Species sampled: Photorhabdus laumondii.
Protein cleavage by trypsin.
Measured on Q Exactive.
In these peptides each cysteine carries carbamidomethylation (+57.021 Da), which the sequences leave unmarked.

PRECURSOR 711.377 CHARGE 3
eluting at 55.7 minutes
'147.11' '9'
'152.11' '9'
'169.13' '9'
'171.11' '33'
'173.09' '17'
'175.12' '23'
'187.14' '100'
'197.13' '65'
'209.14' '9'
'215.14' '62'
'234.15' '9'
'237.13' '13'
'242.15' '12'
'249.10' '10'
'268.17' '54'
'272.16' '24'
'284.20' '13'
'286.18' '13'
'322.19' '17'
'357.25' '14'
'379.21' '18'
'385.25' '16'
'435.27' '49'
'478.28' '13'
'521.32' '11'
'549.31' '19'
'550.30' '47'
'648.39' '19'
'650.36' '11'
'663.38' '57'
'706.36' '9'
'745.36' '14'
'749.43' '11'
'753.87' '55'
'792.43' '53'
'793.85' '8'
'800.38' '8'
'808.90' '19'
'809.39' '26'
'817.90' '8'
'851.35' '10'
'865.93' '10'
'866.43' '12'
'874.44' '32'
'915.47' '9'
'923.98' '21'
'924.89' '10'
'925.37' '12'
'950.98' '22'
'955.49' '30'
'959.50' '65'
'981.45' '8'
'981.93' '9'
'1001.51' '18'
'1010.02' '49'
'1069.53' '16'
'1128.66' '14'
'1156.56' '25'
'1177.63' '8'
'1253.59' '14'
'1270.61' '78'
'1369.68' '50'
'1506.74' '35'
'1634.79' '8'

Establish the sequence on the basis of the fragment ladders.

The precursor ion (m/z 711.377, charge 3+) has a neutral mass of 2131.109 Da.

y series from the C-terminal end, starting value H2O + H+ (19.018):
y1 175.12: +156.10 = R
y2 322.19: +147.07 = F
y3 435.27: +113.08 = L/I
y4 550.30: +115.03 = D
y5 663.38: +113.08 = L/I
y6 792.43: +129.05 = E
y7 955.49: +163.06 = Y
y8 1069.53: +114.04 = N
y9 1156.56: +87.03 = S
y10 1270.61: +114.05 = N
y11 1369.68: +99.07 = V
y12 1506.74: +137.06 = H
y13 1634.79: +128.05 = Q
Step from the final y ion to the whole peptide (MH+): 497.33 = a gap (residues unknown)

b series read N-terminus first; origin at a proton (1.007):
b2 215.14: +214.13 = a gap that fits L/I + T (order open)
b3 286.18: +71.04 = A
b4 385.25: +99.07 = V
b(n) 1177.63: +792.38 = a gap (residues unknown)

b 385.25 plus y 1634.79 differs from the neutral mass plus two protons by 113.08 = L/I

The steps fix [214.13]AVLQHVNSNYELDLFR, where a mass stands for residues that they leave open. Mass does not tell L from I, so L stands for either.

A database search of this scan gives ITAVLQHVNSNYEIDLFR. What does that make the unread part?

214.13 = IT (calculated 214.132)
Its calculated mass is 2131.106 Da, and the precursor gives 2131.109.

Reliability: 99%
Peak labels: internal AV at 171.11; internal TA at 173.09; y1 at 175.12; a2 at 187.14; b2-H2O at 197.13; internal HV-CO at 209.14; b2 at 215.14; internal HV at 237.13; internal LQ at 242.15; b3-H2O at 268.17; internal TAV at 272.16; internal AVL at 284.20; b3 at 286.18; y2 at 322.19; a4 at 357.25; internal LQH at 379.21; b4 at 385.25; y3 at 435.27; internal VLQH at 478.28; y4 at 550.30; y5 at 663.38; y12-NH3(2+) at 745.36; y12(2+) at 753.87; y6 at 792.43; y13-H2O(2+) at 808.90; y13-NH3(2+) at 809.39; y13(2+) at 817.90; y14-NH3(2+) at 865.93; y14-NH3(2+)+i at 866.43; y14(2+) at 874.44; y15-NH3(2+) at 915.47; y15(2+) at 923.98; y16-NH3(2+) at 950.98; y7 at 955.49; y16(2+) at 959.50; y17-NH3(2+) at 1001.51; y17(2+) at 1010.02; y8 at 1069.53; y9 at 1156.56; b11 at 1177.63; y10-NH3 at 1253.59; y10 at 1270.61; y11 at 1369.68; y12 at 1506.74; y13 at 1634.79